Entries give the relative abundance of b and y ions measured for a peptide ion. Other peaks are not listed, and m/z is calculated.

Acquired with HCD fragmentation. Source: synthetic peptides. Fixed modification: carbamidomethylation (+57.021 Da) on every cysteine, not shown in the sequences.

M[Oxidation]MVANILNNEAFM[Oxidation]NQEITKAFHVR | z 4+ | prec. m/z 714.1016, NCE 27
• 175.119	8 "y1"
• 279.083	8 "b2"
• 378.152	6 "b3"
• 546.280	23 "y13(3+)"
• 558.315	6 "y4"
• 563.232	28 "b5"
• 671.865	23 "y11(2+)"
• 676.316	68 "b6"
• 745.383	47 "y12(2+)"
• 789.400	15 "b7"
• 818.917	100 "y13(2+)"
• 854.435	100 "y14(2+)"
• 903.443	8 "b8"
• 918.957	23 "y15(2+)"
• 975.978	29 "y16(2+)"
• 1033.000	55 "y17(2+)"

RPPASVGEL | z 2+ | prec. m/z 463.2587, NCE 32
• 132.102	57 "y1"
• 254.161	5 "b2"
• 255.145	1 "b5(2+)"
• 261.145	2 "y2"
• 304.679	2 "b6(2+)"
• 318.166	3 "y3"
• 333.190	9 "b7(2+)"
• 351.214	1 "b3"
• 397.711	6 "b8(2+)"
• 417.234	1 "y4"
• 422.251	9 "b4"
• 509.283	33 "b5"
• 608.352	47 "b6"
• 665.373	80 "b7"
• 794.416	100 "b8"

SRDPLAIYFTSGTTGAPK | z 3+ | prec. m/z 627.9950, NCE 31
• 147.113	16 "y1"
• 244.140	4 "b2"
• 244.166	45 "y2"
• 285.156	3 "b5(2+)"
• 315.203	8 "y3"
• 320.674	7 "b6(2+)"
• 359.167	6 "b3"
• 372.224	9 "y4"
• 377.216	5 "b7(2+)"
• 458.748	4 "b8(2+)"
• 473.272	6 "y5"
• 569.304	9 "b5"
• 574.320	9 "y6"
• 631.341	36 "y7"
• 640.341	78 "b6"
• 718.373	48 "y8"
• 753.425	100 "b7"
• 819.421	56 "y9"
• 819.922	3 "y16(2+)"
• 916.489	63 "b8"
• 966.489	33 "y10"
• 1063.557	12 "b9"
• 1129.552	11 "y11"

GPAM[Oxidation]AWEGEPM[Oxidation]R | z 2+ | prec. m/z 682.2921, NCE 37
• 155.081	90 "b2"
• 175.119	29 "y1"
• 226.119	100 "b3"
• 373.154	36 "b4"
• 419.207	49 "y3"
• 444.191	23 "b5"
• 605.271	51 "y5"
• 630.270	16 "b6"
• 734.314	49 "y6"
• 920.393	37 "y7"
• 991.430	37 "y8"

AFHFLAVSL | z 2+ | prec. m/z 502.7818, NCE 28
• 110.071	6 "immonium H"
• 132.102	85 "y1"
• 219.134	100 "y2"
• 356.172	13 "b3"
• 502.324	22 "y5"
• 503.240	18 "b4"
• 616.324	30 "b5"
• 687.361	75 "b6"
• 786.430	50 "b7"
• 873.462	13 "b8"

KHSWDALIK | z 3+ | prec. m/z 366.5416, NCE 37
• 133.584	1 "b2(2+)"
• 147.113	100 "y1"
• 177.100	1 "b3(2+)"
• 187.144	1 "y3(2+)"
• 260.197	63 "y2"
• 266.161	27 "b2"
• 270.140	1 "b4(2+)"
• 327.653	4 "b5(2+)"
• 353.193	10 "b3"
• 363.172	4 "b6(2+)"
• 373.281	14 "y3"
• 444.318	12 "y4"
• 539.273	5 "b4"
• 559.345	7 "y5"
• 654.299	4 "b5"
• 725.337	5 "b6"
• 838.421	1 "b7"

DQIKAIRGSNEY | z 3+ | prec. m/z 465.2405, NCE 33
• 182.081	77 "y1"
• 244.093	100 "b2"
• 357.177	8 "b3"
• 413.251	2 "b7(2+)"
• 485.272	10 "b4"
• 485.277	10 "b9(2+)"
• 542.299	45 "b10(2+)"
• 556.309	4 "b5"
• 575.814	2 "y10(2+)"
• 606.820	19 "b11(2+)"
• 969.548	11 "b9"
• 1083.591	3 "b10"

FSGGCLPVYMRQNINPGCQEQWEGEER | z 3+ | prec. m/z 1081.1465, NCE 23
• 175.119	3 "y1"
• 235.108	5 "b2"
• 292.129	1 "b3"
• 304.162	6 "y2"
• 349.151	4 "b4"
• 433.204	1 "y3"
• 490.226	11 "y4"
• 509.181	9 "b5"
• 595.757	1 "y9(2+)"
• 619.268	6 "y5"
• 622.265	28 "b6"
• 675.773	1 "y10(2+)"
• 698.829	1 "b12(2+)"
• 719.318	2 "b7"
• 752.810	69 "y12(2+)"
• 755.850	5 "b13(2+)"
• 805.348	9 "y6"
• 809.831	15 "y13(2+)"
• 812.392	9 "b14(2+)"
• 818.387	6 "b8"
• 866.373	1 "y14(2+)"
• 869.414	15 "b15(2+)"
• 917.940	1 "b16(2+)"
• 923.395	1 "y15(2+)"
• 933.406	5 "y7"
• 946.451	1 "b17(2+)"
• 981.450	2 "b9"
• 1026.466	2 "b18(2+)"
• 1062.449	5 "y8"
• 1065.474	6 "y17(2+)"
• 1090.495	1 "b19(2+)"
• 1112.490	1 "b10"
• 1130.995	7 "y18(2+)"
• 1155.017	2 "b20(2+)"
• 1190.507	4 "y9"
• 1212.526	14 "y19(2+)"
• 1219.046	2 "b21(2+)"
• 1262.061	3 "y20(2+)"
• 1268.591	1 "b11"
• 1310.587	100 "y21(2+)"
• 1312.086	17 "b22(2+)"
• 1350.538	3 "y10"
• 1367.129	12 "y22(2+)"
• 1376.607	1 "b23(2+)"
• 1396.650	1 "b12"
• 1407.559	3 "y11"
• 1447.144	4 "y23(2+)"
• 1504.166	6 "y25(2+)"
• 1504.612	27 "y12"
• 1510.693	1 "b13"
• 1547.682	1 "y26(2+)"
• 1618.655	5 "y13"
• 1623.777	4 "b14"
• 1737.820	8 "b15"

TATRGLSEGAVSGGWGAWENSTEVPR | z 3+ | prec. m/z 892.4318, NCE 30
• 175.119	20 "y1"
• 272.172	100 "y2"
• 371.240	41 "y3"
• 437.225	4 "b9(2+)"
• 472.743	9 "b10(2+)"
• 500.283	15 "y4"
• 522.278	3 "b11(2+)"
• 600.346	17 "b6"
• 601.330	22 "y5"
• 622.815	5 "b14(2+)"
• 687.378	5 "b7"
• 688.362	28 "y6"
• 715.855	9 "b15(2+)"
• 744.365	32 "b16(2+)"
• 779.884	4 "b17(2+)"
• 802.405	61 "y7"
• 816.421	12 "b8"
• 872.924	3 "b18(2+)"
• 873.442	18 "b9"
• 931.448	75 "y8"
• 937.445	4 "b19(2+)"
• 944.480	56 "b10"
• 1043.548	56 "b11"
• 1117.527	72 "y9"
• 1130.580	17 "b12"
• 1187.601	14 "b13"
• 1188.564	30 "y10"
• 1244.623	48 "b14"
• 1245.586	89 "y11"
• 1430.702	15 "b15"
• 1431.665	9 "y12"
• 1488.687	11 "y13"
• 1545.708	5 "y14"
• 1558.761	16 "b17"
• 1632.740	5 "y15"

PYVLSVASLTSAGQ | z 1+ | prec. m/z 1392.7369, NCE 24
• 360.192	15 "b3"
• 463.215	7 "y5"
• 473.276	26 "b4"
• 560.308	15 "b5"
• 576.299	6 "y6"
• 659.376	26 "b6"
• 663.331	19 "y7"
• 730.413	58 "b7"
• 734.368	100 "y8"
• 817.445	40 "b8"
• 833.436	28 "y9"
• 920.468	45 "y10"
• 930.529	68 "b9"
• 1031.577	87 "b10"
• 1033.552	30 "y11"
• 1118.609	32 "b11"
• 1132.621	8 "y12"
• 1189.646	71 "b12"
• 1246.668	45 "b13"

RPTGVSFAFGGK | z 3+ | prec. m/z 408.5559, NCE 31
• 131.081	1 "y3(2+)"
• 147.113	11 "y1"
• 204.134	8 "y2"
• 204.616	1 "y4(2+)"
• 240.134	1 "y5(2+)"
• 254.161	4 "b2"
• 261.156	18 "y3"
• 299.669	1 "b6(2+)"
• 313.668	1 "y6(2+)"
• 355.209	1 "b3"
• 408.224	100 "y4"
• 412.230	25 "b4"
• 479.261	21 "y5"
• 482.256	1 "b9(2+)"
• 511.299	13 "b5"
• 598.331	11 "b6"
• 626.330	6 "y6"
• 713.362	7 "y7"
• 745.399	5 "b7"
• 816.436	1 "b8"